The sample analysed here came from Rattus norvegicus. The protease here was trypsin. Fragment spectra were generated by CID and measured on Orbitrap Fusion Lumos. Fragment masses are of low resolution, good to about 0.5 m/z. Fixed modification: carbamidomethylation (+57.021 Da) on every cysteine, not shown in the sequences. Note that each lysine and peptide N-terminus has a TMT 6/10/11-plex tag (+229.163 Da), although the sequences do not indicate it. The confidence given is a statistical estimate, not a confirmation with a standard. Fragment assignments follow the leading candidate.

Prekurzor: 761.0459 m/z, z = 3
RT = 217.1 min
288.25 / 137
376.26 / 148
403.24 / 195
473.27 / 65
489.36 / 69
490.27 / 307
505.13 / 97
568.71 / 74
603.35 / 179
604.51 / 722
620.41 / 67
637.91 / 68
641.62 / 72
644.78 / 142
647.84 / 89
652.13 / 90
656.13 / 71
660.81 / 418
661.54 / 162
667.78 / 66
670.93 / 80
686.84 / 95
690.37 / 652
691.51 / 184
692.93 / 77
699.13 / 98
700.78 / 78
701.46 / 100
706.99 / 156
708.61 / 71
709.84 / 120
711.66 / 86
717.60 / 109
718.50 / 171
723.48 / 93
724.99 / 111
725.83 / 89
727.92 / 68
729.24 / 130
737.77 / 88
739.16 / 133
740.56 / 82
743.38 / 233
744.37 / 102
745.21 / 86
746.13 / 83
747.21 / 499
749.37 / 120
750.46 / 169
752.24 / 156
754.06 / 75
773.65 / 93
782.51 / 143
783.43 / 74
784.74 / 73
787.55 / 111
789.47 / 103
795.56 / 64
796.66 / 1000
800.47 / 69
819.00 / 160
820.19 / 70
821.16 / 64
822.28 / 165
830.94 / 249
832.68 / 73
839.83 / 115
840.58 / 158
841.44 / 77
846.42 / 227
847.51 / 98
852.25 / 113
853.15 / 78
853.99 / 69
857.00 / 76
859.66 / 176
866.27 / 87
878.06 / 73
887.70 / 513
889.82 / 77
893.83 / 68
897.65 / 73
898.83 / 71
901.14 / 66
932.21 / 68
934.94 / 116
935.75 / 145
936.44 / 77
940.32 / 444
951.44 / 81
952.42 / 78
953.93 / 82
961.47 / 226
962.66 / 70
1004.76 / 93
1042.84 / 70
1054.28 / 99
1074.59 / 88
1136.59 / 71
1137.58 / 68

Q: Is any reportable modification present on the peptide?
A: No.

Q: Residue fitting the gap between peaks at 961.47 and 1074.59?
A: The distance between the peaks is 113.12, which fits the residue mass of leucine or isoleucine (L/I), 113.08.

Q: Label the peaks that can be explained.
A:
288.25 y2 +LR
403.24 y3 +D
490.27 y4 +S
603.35 y5 +I
690.37 y6 +S
789.47 y7 +V
846.42 y8 +G
961.47 y9 +D
1074.59 y10 +L
620.41 b3 +GWF
951.44 b6 +DSE
1136.59 b8 +GQ
604.51 b9++ +A
660.81 b10++ +L
718.50 b11++ +D
747.21 b12++ +G
796.66 b13++ +V
839.83 b14++ +S
940.32 b16++ +IS
1054.28 b18++ +DL
787.55 b13-H2O++
887.70 b15-H2O++
691.51 y6 M+1
847.51 y8 M+1
962.66 y9 M+1

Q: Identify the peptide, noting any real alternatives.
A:
1. GWFDSEGQALDGVSISDLR (confidence 0.99)

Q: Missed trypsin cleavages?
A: Count: 0.